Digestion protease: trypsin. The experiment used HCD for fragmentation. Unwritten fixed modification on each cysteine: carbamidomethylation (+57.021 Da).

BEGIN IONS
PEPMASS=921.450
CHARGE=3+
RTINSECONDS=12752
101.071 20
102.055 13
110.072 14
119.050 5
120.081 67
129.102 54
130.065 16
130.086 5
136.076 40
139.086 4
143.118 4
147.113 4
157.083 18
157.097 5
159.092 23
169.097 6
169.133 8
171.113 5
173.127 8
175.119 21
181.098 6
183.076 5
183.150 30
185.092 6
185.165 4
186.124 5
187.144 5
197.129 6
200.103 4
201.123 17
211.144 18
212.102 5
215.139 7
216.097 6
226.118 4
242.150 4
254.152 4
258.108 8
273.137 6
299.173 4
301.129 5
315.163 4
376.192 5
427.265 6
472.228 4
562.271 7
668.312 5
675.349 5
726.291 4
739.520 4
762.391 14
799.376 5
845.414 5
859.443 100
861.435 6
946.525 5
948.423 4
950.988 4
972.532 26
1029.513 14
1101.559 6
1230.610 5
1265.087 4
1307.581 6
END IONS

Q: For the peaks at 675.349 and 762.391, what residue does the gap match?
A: Measured gap 87.042 versus residue mass 87.032: a match to serine (S).

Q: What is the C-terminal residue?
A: Arginine [R].

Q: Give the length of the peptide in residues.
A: Peptide length = 23 residues.

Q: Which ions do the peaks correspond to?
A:
175.119	y1 +R
376.192	y3 +NS
562.271	y4 +W
675.349	y5 +L
762.391	y6 +S
859.443	y7 +P
972.532	y8 +L
1101.559	y9 +E
1230.610	y10 +E
200.103	b2 +AQ
427.265	b4 +KV
183.076	b2-NH3
101.071	immonium Q
102.055	immonium E
120.081	immonium F
159.092	immonium W

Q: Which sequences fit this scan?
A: AQKVFEEMNVDLQEELPSLWNSR
Posterior probability: 99%
Other candidates: none in contention

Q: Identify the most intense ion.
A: The ion observed at m/z 859.443 is y7. It represents the last 7 residues (PSLWNSR), charge 1+.